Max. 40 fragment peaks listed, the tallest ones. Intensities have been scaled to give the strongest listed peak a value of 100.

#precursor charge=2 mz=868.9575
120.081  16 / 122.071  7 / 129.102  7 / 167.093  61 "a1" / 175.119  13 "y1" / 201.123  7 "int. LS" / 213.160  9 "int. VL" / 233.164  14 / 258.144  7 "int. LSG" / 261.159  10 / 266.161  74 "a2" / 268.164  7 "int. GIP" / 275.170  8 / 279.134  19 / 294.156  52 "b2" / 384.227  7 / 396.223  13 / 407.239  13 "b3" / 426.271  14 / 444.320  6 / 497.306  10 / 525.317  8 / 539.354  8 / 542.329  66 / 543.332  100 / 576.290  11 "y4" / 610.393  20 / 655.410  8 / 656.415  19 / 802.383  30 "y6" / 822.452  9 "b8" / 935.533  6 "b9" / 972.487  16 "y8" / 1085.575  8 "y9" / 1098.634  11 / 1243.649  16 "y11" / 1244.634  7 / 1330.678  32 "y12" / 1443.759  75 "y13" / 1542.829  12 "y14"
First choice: H(cam)VLSGTLGIPEHTYR
Probability: 0.65
Could also be: (cam)-HVLSGTLGIPEHTYR, probability 0.25
These differ only in where the modification sits.
Protein match: Thy-1 membrane glycoprotein (Thy1, P01831)
Location: 62-76
Organism: Mus musculus
Measured neutral mass: 1735.900 Da

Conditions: The specimen is from Mus musculus. Peptides were produced with trypsin as the protease. Instrument: Q Exactive Plus; fragmentation: HCD.